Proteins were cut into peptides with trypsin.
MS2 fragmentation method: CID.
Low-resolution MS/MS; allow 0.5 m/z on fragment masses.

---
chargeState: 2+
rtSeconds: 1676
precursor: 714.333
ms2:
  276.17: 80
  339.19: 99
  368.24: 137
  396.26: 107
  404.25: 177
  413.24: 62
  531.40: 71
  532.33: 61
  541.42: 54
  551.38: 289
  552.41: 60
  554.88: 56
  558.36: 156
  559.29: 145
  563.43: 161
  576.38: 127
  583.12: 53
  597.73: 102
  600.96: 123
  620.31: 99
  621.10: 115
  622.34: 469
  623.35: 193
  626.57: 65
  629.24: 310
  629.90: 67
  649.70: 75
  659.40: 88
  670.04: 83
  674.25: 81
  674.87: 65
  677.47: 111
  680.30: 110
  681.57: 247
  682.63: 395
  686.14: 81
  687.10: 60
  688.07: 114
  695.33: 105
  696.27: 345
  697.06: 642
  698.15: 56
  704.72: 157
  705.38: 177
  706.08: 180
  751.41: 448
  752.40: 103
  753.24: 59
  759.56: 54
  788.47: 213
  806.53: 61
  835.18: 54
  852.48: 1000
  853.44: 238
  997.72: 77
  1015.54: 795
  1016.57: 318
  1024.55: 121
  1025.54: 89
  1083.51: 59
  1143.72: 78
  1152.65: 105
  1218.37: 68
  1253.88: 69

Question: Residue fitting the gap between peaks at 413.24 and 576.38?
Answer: The distance between the peaks is 163.14, which fits the residue mass of tyrosine (Y), 163.06.

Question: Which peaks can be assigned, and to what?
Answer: y7 852.48, y8 1015.54, y5 622.34, y6 751.41, y8 iso1 1016.57, y11(2+) 629.24, y4 551.38, y7 iso1 853.44, b8-H2O 788.47, y5 iso1 623.35, parent-H2O(2+) 705.38, y3 404.25, y9-H2O(2+) 563.43, b6-H2O 558.36, b6 576.38, y10(2+) 600.96, b10 1024.55, b7 677.47, b5-NH3 396.26, b11 1152.65, y6 iso1 752.40, y11-H2O(2+) 620.31, b10 iso1 1025.54, b7-H2O 659.40, y12(2+) 686.14, y2 276.17, y9 1143.72, b5 413.24, b8 806.53, y4 iso1 552.41

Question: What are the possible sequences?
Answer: GLGGQYTEAM(ox)QTR
Chance of being right: 99%